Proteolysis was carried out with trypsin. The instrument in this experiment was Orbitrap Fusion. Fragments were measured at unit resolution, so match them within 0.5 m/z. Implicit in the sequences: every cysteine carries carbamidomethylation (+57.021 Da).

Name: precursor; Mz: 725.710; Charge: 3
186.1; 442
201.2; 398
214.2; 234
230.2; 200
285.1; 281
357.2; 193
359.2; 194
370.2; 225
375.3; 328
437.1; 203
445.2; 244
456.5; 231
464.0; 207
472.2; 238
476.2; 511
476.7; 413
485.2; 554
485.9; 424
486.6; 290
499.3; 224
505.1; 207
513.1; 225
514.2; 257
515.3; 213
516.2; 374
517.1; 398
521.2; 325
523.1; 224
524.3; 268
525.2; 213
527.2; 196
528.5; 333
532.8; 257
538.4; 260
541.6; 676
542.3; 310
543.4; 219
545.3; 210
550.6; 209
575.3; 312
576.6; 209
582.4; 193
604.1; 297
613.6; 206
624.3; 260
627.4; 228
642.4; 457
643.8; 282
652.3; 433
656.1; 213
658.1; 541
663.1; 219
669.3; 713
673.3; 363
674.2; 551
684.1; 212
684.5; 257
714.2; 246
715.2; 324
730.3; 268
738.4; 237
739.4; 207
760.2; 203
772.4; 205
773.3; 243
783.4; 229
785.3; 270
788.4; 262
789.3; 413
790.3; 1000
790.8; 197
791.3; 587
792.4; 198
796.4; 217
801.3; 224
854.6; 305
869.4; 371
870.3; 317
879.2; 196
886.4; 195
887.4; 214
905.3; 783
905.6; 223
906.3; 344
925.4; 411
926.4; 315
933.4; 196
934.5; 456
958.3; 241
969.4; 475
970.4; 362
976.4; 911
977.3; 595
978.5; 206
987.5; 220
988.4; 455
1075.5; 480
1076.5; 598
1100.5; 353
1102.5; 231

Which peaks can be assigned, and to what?
201.2: b2, 357.2: y3-H2O, 375.3: y3, 538.4: y11^2, 575.3: y5, 684.5: b13-H2O^2, 773.3: y8-NH3, 785.3: b7, 790.3: y8, 886.4: b8, 887.4: y9-H2O, 905.3: y9, 969.4: b9-H2O, 970.4: b9-H2O+i, 976.4: y10, 977.3: y10+i, 987.5: b9, 988.4: y19^2, 1075.5: y11, 1100.5: b10

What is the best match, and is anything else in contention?
ISINKDNTTIVADGGTAEEVK
Confidence in the match: confident, 99%

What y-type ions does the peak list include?
y3, y5, y8, y9, y10, y11 and y19.

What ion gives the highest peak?
You are looking at y8 at m/z 790.3, which corresponds to the last 8 residues (GGTAEEVK), charge 1+.

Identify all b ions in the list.
b2, b7, b8, b9 and b10.

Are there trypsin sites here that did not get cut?
It contains 1, located after K5.